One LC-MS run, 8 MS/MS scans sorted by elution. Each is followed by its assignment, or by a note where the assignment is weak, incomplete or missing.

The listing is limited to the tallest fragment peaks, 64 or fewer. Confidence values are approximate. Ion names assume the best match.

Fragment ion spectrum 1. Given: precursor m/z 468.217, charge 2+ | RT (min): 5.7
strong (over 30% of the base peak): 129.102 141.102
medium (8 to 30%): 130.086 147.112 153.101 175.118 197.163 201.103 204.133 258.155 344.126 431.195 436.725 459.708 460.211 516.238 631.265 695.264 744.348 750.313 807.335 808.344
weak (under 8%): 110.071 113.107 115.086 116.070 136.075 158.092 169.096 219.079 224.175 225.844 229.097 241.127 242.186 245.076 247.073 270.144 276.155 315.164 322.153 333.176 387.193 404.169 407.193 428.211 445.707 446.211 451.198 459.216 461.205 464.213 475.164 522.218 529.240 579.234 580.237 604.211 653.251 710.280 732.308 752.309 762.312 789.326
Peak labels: 147.112 y1 | 276.155 y2 | 407.193 y3 | 522.218 y4 | 710.280 y5 | 807.335 y6 | 404.169 y6++ | 529.240 b4 | 789.326 b6 | 129.102 y1-H2O | 130.086 y1-NH3 | 459.216 parent-H2O++ | 459.708 parent-NH3++
Potential peptides:
#1 KPM(cam)DMEK - very weak
#2 (cam)-KPMDMEK - very weak
#3 KPMDME(cam)K - very weak
#4 K(cam)PMDMEK - very weak
These differ only in where the modification sits.

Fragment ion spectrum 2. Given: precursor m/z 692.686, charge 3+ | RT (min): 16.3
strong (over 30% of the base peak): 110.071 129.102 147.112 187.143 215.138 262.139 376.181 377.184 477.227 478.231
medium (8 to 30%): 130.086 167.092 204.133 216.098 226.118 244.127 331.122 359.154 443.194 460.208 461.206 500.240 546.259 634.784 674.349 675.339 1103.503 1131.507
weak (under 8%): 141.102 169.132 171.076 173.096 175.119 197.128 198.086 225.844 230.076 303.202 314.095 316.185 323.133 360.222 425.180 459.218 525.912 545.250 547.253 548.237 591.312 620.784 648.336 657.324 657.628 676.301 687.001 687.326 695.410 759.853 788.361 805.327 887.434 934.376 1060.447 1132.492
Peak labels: 147.112 y1 | 303.202 y3 | 695.410 y6 | 500.240 b4 | 1060.447 b10 | 1131.507 b11 | 634.784 b12++ | 788.361 b14++ | 887.434 b16++ | 129.102 y1-H2O | 130.086 y1-NH3 | 1103.503 a11 | 110.071 H immonium
Potential peptides:
#1 RVEDSSSNGQAHIH(cam)VVGVK - very weak

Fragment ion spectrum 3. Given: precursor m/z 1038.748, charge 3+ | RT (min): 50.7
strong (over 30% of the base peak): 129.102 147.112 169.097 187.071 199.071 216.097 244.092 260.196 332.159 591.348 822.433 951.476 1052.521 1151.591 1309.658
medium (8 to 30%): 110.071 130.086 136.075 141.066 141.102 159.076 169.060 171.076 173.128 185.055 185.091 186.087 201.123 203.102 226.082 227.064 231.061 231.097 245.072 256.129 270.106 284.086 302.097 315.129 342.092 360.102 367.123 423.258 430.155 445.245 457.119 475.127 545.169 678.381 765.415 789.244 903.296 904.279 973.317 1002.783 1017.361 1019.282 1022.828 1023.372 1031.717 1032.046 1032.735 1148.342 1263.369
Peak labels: none
Potential peptides: unassigned

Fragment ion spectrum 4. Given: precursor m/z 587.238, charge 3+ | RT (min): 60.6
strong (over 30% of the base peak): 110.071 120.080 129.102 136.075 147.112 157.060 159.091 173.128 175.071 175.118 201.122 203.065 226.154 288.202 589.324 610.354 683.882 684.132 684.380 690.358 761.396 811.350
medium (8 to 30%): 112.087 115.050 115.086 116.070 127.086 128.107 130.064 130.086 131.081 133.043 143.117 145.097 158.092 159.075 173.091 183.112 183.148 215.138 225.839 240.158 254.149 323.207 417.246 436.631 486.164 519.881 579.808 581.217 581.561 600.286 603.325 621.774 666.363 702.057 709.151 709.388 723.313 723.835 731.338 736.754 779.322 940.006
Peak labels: 175.118 y1 | 288.202 y2 | 417.246 y3 | 603.325 y4 | 690.358 y5 | 761.396 y6 | 621.774 y11++ | 779.322 y14++ | 203.065 b2 | 158.092 y1-NH3 | 175.071 a2 | 581.561 parent-NH3+++ | 112.087 R-NH3 immonium | 159.091 W immonium
Potential peptides:
#1 SDAEDGEGTVASWELR, carrying a calcium ion in place of two protons (+37.947 Da) at an undetermined site - strong

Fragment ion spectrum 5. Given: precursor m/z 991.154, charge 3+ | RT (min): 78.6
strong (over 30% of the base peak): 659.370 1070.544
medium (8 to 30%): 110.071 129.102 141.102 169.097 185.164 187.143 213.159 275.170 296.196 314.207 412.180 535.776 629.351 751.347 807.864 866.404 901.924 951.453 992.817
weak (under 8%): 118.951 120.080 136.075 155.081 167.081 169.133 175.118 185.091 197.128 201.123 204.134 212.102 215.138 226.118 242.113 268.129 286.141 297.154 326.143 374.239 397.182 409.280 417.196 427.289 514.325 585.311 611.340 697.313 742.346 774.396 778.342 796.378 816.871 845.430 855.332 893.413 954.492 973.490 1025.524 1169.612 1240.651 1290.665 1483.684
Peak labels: none
Potential peptides: unidentified

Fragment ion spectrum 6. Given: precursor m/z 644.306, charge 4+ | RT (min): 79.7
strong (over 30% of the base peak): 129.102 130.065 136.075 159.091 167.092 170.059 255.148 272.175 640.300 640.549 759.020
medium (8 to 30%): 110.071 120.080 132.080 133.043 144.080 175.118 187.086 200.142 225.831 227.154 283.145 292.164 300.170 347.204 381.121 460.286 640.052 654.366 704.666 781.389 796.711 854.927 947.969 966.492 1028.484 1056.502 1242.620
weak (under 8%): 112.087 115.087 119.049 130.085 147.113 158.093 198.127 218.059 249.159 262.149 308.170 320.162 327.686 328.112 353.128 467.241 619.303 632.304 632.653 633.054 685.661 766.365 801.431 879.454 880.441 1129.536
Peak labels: 175.118 y1 | 347.204 y3 | 460.286 y4 | 654.366 y5 | 327.686 y5++ | 801.431 y6 | 1242.620 y10 | 781.389 y12++ | 854.927 y13++ | 947.969 y14++ | 685.661 y15+++ | 1056.502 y16++ | 704.666 y16+++ | 759.020 y17+++ | 796.711 y18+++ | 300.170 b2 | 158.093 y1-NH3 | 272.175 a2 | 640.052 parent-NH3++++ | 218.059 internal GC(cam) | 308.170 internal H(cam)L | 381.121 internal YGC(cam) | 467.241 internal FYR | 110.071 H immonium | 112.087 R-NH3 immonium | 120.080 F immonium | 133.043 C(cam) immonium | 136.075 Y immonium | 159.091 W immonium | 640.300 parent-NH3++++ iso1 | 640.549 parent-NH3++++ iso2
Potential peptides:
#1 WLYGC(cam)WFYRPNETFH(cam)LATR - strong

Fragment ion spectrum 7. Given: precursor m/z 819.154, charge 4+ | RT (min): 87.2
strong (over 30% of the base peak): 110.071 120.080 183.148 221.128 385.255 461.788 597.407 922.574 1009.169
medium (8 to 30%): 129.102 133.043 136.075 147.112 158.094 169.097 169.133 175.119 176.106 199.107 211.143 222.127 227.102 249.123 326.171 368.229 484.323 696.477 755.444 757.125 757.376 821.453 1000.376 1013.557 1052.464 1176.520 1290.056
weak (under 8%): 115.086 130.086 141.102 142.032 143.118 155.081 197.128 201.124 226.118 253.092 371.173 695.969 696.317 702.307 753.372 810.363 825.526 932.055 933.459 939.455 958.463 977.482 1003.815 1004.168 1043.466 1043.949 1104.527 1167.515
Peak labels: 175.119 y1 | 385.255 y3 | 484.323 y4 | 597.407 y5 | 696.477 y6 | 825.526 y7 | 922.574 y8 | 461.788 y8++ | 1013.557 y18++ | 1009.169 y26+++ | 757.125 y26++++ | 249.123 b2 | 1176.520 b20++ | 158.094 y1-NH3 | 368.229 y3-NH3 | 1167.515 b20-H2O++ | 221.128 a2 | 141.102 internal PA-CO | 169.097 internal PA | 169.133 internal VP-CO | 183.148 internal PL-CO | 197.128 internal VP | 199.107 internal PE-CO | 211.143 internal PL | 226.118 internal QP | 227.102 internal PE | 253.092 internal DH | 326.171 internal PEV | 371.173 internal PLC(cam) | 110.071 H immonium | 120.080 F immonium | 133.043 C(cam) immonium | 757.376 y26++++ iso1
Potential peptides:
#1 TFPLC(cam)FDDHDPAVIH(cam)ENASQPEVLVPIR - very weak
#2 TFPLC(cam)FDDHDPAVIHE(cam)NASQPEVLVPIR - very weak
These differ only in where the modification sits.

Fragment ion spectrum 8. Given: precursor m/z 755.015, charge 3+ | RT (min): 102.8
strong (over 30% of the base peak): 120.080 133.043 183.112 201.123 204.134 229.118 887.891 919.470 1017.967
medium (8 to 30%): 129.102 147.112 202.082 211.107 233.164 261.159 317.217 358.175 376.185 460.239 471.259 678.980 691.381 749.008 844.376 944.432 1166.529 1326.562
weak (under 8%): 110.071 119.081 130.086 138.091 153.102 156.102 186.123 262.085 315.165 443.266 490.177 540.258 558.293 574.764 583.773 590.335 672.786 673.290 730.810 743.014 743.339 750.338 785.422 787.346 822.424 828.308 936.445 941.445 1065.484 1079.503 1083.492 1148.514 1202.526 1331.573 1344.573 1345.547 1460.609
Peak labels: 147.112 y1 | 204.134 y2 | 317.217 y3 | 590.335 y5 | 691.381 y6 | 822.424 y7 | 919.470 y8 | 460.239 y8++ | 1079.503 y9 | 540.258 y9++ | 1331.573 y11 | 1460.609 y12 | 730.810 y12++ | 787.346 y13++ | 844.376 y14++ | 887.891 y15++ | 944.432 y16++ | 1017.967 y17++ | 678.980 y17+++ | 229.118 b2 | 376.185 b3 | 1083.492 b9 | 1344.573 b11 | 129.102 y1-H2O | 130.086 y1-NH3 | 186.123 y2-H2O | 211.107 b2-H2O | 358.175 b3-H2O | 471.259 b4-H2O | 558.293 b5-H2O | 785.422 b7-H2O | 1065.484 b9-H2O | 1166.529 b10-H2O | 1326.562 b11-H2O | 201.123 a2 | 749.008 parent-H2O+++ | 202.082 internal SN | 233.164 internal FL-CO | 261.159 internal FL | 262.085 internal TC(cam) | 315.165 internal LSN | 490.177 internal TC(cam)PM | 120.080 F immonium | 133.043 C(cam) immonium
Potential peptides:
#1 EVFLSNLEETC(cam)PMTC(cam)ILGK + a sodium ion in place of a proton (+21.982 Da) (site open) - strong

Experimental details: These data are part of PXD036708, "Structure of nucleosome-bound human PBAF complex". The sample derives from Homo sapiens. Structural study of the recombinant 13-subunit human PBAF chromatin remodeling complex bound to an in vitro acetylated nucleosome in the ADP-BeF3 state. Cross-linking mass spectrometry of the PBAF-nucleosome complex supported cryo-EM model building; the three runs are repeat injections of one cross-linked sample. PBAF (expressed in Expi293F cells) mixed 1:1 with acetylated nucleosome plus ADP-BeF3, cross-linked with DSS, acetone precipitated, reduced, alkylated, trypsin digested, C18 desalted; EASY-nLC, Q Exactive DDA, pLink2 analysis. Proteolysis was carried out with trypsin. Spectra were acquired by HCD fragmentation; the instrument was Q Exactive.